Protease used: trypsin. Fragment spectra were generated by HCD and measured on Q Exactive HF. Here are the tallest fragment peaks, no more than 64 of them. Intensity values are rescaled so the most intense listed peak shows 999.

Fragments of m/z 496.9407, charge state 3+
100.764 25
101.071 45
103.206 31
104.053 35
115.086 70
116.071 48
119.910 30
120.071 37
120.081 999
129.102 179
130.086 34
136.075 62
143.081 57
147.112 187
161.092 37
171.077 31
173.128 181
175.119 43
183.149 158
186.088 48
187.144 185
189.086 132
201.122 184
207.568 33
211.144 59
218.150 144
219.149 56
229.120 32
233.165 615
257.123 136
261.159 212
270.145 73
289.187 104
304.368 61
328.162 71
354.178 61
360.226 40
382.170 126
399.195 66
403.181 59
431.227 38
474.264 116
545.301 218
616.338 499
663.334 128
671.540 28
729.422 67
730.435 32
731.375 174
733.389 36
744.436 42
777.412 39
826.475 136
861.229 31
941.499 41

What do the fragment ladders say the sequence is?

Taking the precursor at m/z 496.9407 with its charge of 3+, we get a neutral mass of 1487.800 Da.

y ions read from the C-terminal end; the starting point is water plus a proton (19.018):
y1 147.112: +128.094 = K
y2 218.150: +71.038 = A
y3 289.187: +71.037 = A
y4 360.226: +71.039 = A
y5 474.264: +114.038 = N
y6 545.301: +71.037 = A
y7 616.338: +71.037 = A
y8 729.422: +113.084 = L/I
y9 826.475: +97.053 = P
y10 941.499: +115.024 = D
Gap between the last y ion and the whole peptide (MH+): 547.31 = unidentified residues

b-ion series, N-terminus onward, starting at 1.007 (a proton):
b2 261.159: +260.152 = a gap (could be F + L/I, in either order)
b(n) 663.334: +402.175 = unidentified residues

Given the precursor mass, the b ion at 261.159 and the y ion at 941.499 break bonds that are 287.16 apart: a gap (could be M + R, in either order)

What the steps support is <gap 260.152><gap 287.16>DPLAANAAAK; they leave the rest open. I and L are not distinguished.

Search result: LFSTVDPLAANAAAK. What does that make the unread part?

260.152: LF, 260.152 by calculation
287.16: STV, 287.148 by calculation
Total: 1487.798 Da calculated, 1487.800 Da from the precursor.

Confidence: secure, 99%
Ion assignments: 147.112 = y1; 218.150 = y2; 289.187 = y3; 360.226 = y4; 474.264 = y5; 545.301 = y6; 616.338 = y7; 729.422 = y8; 826.475 = y9; 941.499 = y10; 261.159 = b2; 663.334 = b6; 129.102 = y1-18; 130.086 = y1-17; 201.122 = y2-17; 229.120 = y5-17^2+; 431.227 = b4-18; 233.165 = a2; 115.086 = internal AA-28; 143.081 = internal AA; 161.092 = internal ST-28; 171.077 = internal ST-18; 183.149 = internal PL-28; 186.088 = internal AN; 189.086 = internal ST; 211.144 = internal PL; 257.123 = internal AAN; 328.162 = internal AANA; 403.181 = internal STVD; 120.081 = immonium F